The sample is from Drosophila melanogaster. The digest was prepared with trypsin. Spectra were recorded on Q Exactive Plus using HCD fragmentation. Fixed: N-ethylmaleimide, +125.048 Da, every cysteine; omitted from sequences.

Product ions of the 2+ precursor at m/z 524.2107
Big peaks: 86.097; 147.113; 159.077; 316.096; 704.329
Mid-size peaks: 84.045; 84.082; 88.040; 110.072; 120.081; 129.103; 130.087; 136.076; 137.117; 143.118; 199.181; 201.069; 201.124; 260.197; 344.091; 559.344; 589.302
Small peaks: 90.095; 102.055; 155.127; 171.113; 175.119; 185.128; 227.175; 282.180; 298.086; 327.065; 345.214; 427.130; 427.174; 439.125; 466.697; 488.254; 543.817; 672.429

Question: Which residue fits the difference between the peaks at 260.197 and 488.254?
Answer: The two peaks differ by 228.057; this matches cysteine (C) with N-ethylmaleimide, residue mass 228.057.

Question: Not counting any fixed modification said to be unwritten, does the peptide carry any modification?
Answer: No, none.

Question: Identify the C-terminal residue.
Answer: Residue: lysine (K).

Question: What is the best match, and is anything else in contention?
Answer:
1. DCDTCIK (almost certain)

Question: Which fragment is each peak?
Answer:
mz,ion
147.113,y1
260.197,y2
488.254,y3
589.302,y4
704.329,y5
466.697,y6(2+)
344.091,b2
129.103,y1-18
130.087,y1-17
88.040,a1
316.096,a2
84.082,imm K-17
86.097,imm L/I

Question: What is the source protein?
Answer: Stress-induced-phosphoprotein 1 (Stip1, Q9VPN5), residues 366 to 372.

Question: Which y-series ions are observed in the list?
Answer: y1, y2, y3, y4, y5 and y6.

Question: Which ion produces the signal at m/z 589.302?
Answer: m/z 589.302, ion y4, the last 4 residues (TCIK), charge 1+.